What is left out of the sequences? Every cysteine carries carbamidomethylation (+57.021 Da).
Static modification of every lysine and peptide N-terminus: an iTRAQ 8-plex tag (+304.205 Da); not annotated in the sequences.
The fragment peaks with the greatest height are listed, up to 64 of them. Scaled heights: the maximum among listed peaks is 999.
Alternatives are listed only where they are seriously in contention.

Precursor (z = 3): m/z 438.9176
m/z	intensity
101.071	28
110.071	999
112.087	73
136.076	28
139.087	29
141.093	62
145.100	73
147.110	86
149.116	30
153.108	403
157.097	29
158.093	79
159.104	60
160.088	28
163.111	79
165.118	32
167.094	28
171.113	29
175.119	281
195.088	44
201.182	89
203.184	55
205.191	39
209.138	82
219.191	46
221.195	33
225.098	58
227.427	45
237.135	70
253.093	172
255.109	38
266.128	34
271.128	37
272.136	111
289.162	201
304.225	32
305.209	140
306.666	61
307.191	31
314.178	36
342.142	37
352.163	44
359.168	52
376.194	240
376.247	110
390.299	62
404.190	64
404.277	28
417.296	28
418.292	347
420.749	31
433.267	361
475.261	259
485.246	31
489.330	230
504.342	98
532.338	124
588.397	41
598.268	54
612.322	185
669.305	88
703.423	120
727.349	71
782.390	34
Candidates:
1. IAVDHVSNR 0.99
Modified residues: only the fixed ones; Formula: C49[13C]7H95N18[15N]O17; Precursor error: -3.7 ppm; Share of listed intensity explained: 59%; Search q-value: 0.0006; Precursor neutral mass: 1313.731 Da; Stretches of unproven order: none
Assigned peaks: {"110.071": "imm H", "112.087": "imm R-NH3", "158.093": "y1-NH3", "171.113": "int(AV)", "175.119": "y1", "209.138": "int(HV-CO)", "225.098": "int(DH-CO)", "237.135": "int(HV)", "253.093": "int(DH)", "272.136": "y2-NH3", "289.162": "y2", "306.666": "y5^2+", "352.163": "int(VDH)", "359.168": "y3-NH3", "376.194": "y3", "390.299": "a1", "418.292": "b1", "420.749": "b5^2+", "475.261": "y4", "489.330": "b2", "588.397": "b3", "612.322": "y5", "703.423": "b4", "727.349": "y6"}
Another precursor seems to contribute: AGVLAGHDNR (3+, m/z 438.58): y3 404.190, b3 532.338, y5 598.268, y6 669.305, y7 782.390

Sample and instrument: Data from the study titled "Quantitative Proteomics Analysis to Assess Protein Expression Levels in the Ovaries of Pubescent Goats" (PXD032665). Origin (species): Capra hircus. Conditions of this sample: strain: Anhui white goat; material: ovary; itraq mix: prepubertal and pubertal ovaries. Protease used: trypsin. Spectra were acquired on Q Exactive HF.